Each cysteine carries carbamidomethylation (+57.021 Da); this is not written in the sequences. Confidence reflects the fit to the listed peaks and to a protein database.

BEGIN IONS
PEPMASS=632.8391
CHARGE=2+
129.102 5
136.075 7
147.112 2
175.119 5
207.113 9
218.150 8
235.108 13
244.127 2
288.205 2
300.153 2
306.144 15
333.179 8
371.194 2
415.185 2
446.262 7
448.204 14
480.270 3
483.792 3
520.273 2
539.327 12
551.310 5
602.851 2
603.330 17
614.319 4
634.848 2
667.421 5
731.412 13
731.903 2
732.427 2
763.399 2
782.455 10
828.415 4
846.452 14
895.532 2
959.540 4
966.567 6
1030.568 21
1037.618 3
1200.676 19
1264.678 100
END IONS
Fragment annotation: y1 +R = 175.12, y2 +I = 288.21, y5 +PM[Oxidation]A = 603.33, y6 +K = 731.41, y7 +D = 846.45, y8 +L = 959.54, y8++ = 480.27, y9 +A = 1030.57, y10++ +A = 551.31, b2 +YA = 235.11, b3 +A = 306.14, y5-CH4SO = 539.33, y7-CH4SO = 782.46, y8-CH4SO = 895.53, y10-CH4SO = 1037.62, b7-H2O++ = 371.19, a2 = 207.11, parent = 1264.68, int. ALD = 300.15, Y immonium = 136.08
Putative peptide: YAALDKPM[Oxidation]AIR (confidence 99%)
Chemical formula: C56H93N15O16S
Precursor error: -0.7 ppm
Share of listed intensity explained: 72%
Protein: Spectrin alpha chain isoform X1 (LOC113494614, A0A7E5VKL6)
Residues: 770-780
Taxon: Trichoplusia ni

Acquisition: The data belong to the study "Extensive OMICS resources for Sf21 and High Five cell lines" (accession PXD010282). Species listed for the study: Spodoptera frugiperda and Trichoplusia ni. Experimental condition: strain: High Five; material: cells; extract: tryptic peptides, high pH reversed-phase prefractionated; method: MaxQuant Andromeda peak list, HCD FTMS. Proteolysis: trypsin. Where isotope peaks gave a fragment's charge, it was converted to its singly charged m/z.